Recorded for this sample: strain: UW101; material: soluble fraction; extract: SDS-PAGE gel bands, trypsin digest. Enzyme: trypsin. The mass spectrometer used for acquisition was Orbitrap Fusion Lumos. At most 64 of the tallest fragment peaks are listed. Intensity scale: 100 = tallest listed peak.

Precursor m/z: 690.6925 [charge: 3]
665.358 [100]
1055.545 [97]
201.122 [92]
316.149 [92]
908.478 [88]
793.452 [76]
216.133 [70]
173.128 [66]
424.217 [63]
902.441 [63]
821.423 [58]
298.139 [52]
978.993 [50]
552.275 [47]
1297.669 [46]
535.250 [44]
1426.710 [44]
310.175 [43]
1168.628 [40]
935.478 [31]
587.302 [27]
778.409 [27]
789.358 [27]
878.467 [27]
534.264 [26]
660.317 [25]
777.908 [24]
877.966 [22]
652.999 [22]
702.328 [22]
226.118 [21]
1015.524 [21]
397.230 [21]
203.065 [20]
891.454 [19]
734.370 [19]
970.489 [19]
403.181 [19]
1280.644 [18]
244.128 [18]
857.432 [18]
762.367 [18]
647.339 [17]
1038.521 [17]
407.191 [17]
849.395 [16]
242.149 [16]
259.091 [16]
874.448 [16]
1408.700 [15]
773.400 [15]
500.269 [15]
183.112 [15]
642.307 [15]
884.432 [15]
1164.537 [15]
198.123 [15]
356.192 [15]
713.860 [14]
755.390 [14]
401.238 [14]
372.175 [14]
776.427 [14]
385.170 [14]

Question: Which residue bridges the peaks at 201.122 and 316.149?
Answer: The interval measures 115.027 and matches aspartate (D), residue mass 115.027.

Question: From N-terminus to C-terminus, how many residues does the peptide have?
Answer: Peptide length = 17 residues.

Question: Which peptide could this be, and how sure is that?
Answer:
1. LSDLSKEELFDKLQNYK [0.99]

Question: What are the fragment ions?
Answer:
- 310.175: y2
- 424.217: y3
- 552.275: y4
- 665.358: y5
- 793.452: y6
- 397.230: y6(2+)
- 908.478: y7
- 1055.545: y8
- 1168.628: y9
- 1297.669: y10
- 1426.710: y11
- 713.860: y11(2+)
- 777.908: y12(2+)
- 821.423: y13(2+)
- 877.966: y14(2+)
- 935.478: y15(2+)
- 978.993: y16(2+)
- 652.999: y16(3+)
- 201.122: b2
- 316.149: b3
- 773.400: b7
- 902.441: b8
- 1015.524: b9
- 407.191: y3-NH3
- 534.264: y4-H2O
- 535.250: y4-NH3
- 776.427: y6-NH3
- 891.454: y7-NH3
- 1038.521: y8-NH3
- 1280.644: y10-NH3
- 1408.700: y11-H2O
- 970.489: y16-NH3(2+)
- 183.112: b2-H2O
- 298.139: b3-H2O
- 755.390: b7-H2O
- 884.432: b8-H2O
- 173.128: a2
- 874.448: a8
- 198.123: SK-H2O internal
- 203.065: SD internal
- 216.133: SK internal
- 242.149: LQ internal
- 244.128: DK internal
- 259.091: EE internal
- 356.192: LQN internal
- 372.175: EEL internal
- 403.181: SDLS internal
- 500.269: KEEL internal
- 778.409: y12(2+) 13C
- 878.467: y14(2+) 13C